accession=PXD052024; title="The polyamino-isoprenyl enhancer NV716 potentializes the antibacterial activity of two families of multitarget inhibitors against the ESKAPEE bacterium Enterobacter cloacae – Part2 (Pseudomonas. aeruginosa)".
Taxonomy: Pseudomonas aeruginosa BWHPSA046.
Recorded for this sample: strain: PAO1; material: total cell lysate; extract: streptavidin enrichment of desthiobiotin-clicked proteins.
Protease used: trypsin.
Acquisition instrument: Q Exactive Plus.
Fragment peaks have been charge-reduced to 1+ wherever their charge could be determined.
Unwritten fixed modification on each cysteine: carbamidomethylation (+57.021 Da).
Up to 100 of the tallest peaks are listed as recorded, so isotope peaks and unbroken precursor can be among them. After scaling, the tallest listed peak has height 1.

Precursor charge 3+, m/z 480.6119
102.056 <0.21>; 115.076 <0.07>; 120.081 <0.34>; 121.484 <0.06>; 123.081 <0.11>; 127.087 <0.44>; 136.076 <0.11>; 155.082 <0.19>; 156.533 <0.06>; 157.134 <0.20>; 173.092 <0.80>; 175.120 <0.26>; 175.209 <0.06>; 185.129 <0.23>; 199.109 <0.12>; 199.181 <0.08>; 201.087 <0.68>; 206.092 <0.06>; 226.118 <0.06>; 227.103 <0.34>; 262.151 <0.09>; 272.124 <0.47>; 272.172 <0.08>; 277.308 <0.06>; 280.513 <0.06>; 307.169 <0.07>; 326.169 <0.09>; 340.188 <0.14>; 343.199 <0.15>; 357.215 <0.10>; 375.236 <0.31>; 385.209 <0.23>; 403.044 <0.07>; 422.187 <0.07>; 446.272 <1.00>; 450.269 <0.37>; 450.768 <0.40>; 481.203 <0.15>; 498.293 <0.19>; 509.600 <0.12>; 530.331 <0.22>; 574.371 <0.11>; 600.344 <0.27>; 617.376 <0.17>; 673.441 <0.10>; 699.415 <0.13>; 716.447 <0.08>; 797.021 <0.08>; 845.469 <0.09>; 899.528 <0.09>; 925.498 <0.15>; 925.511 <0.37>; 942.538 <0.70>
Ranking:
#1 AEALLPEVK(carb)ALSR (0.90)
Molecular formula: C63H110N18O20
Calculated monoisotopic mass: 1438.8144 Da
Mass error: -0.4 ppm
Backbone bonds with an ion: 10 of 12
Observed mass: 1438.814 Da
Residues the ladder does not order: A1-E2, P6-E7
Labelled peaks: y1 +R 175.120, y2 +S 262.151, y3 +L 375.236, y4 +A 446.272, y5 +K(carb) 617.376, y6 +V 716.447, y8 +PE 942.538, b2 +AE 201.087, b3 +A 272.124, b4 +L 385.209, b5 +L 498.293, y5-NH3 600.344, y6-NH3 699.415, y8-NH3 925.511, a2 173.092, a4 357.215, internal AL-CO 157.134, internal AL 185.129, internal PE-CO 199.109, internal PE 227.103, internal PEV 326.169, internal LPE 340.188, imm(E) 102.056